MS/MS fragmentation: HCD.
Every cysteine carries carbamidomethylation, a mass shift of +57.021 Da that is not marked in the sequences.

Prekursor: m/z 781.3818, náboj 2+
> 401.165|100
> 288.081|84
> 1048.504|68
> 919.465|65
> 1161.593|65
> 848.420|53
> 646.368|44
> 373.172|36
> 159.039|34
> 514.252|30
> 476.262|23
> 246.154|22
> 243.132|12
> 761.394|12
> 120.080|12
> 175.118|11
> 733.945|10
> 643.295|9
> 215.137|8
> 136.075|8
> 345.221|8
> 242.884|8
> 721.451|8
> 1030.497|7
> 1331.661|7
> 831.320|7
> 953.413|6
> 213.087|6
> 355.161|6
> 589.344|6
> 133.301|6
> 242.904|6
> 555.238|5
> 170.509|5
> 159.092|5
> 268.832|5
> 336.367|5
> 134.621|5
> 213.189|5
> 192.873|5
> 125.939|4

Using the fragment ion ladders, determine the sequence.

Neutral mass 1560.749 Da (precursor m/z 781.3818, 2+).

y series from the C-terminal end, starting value H2O + H+ (19.018):
y1 175.118: +156.100 = R
y2 246.154: +71.036 = A
y3 345.221: +99.067 = V
y4 476.262: +131.041 = M
y5 589.344: +113.082 = L/I
y6 646.368: +57.024 = G
y7 761.394: +115.026 = D
y8 848.420: +87.026 = S
y9 919.465: +71.045 = A
y10 1048.504: +129.039 = E
y11 1161.593: +113.089 = L/I
How far from the last y ion to MH+? 400.16 = a gap, left open

Stepping through the b ions from the N-terminus, beginning from a proton (1.007):
b1 159.039: +158.032 = D with the terminal +43.01
b2 288.081: +129.042 = E
b3 401.165: +113.084 = L/I
b4 514.252: +113.087 = L/I
b5 643.295: +129.043 = E

Matched peptide: (carb)-DEILEASDGIMVAR. Calculated mass: 1560.745 Da. Caveat: nothing in these steps tells L from I.

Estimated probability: 99%
Peak identities: 401.165 -> b3, 288.081 -> b2, 1048.504 -> y10, 919.465 -> y9, 1161.593 -> y11, 848.420 -> y8, 646.368 -> y6, 373.172 -> a3, 159.039 -> b1, 514.252 -> b4, 476.262 -> y4, 246.154 -> y2, 243.132 -> int(EI), 761.394 -> y7, 175.118 -> y1, 643.295 -> b5, 215.137 -> int(EI-CO), 345.221 -> y3, 1030.497 -> y10-H2O, 589.344 -> y5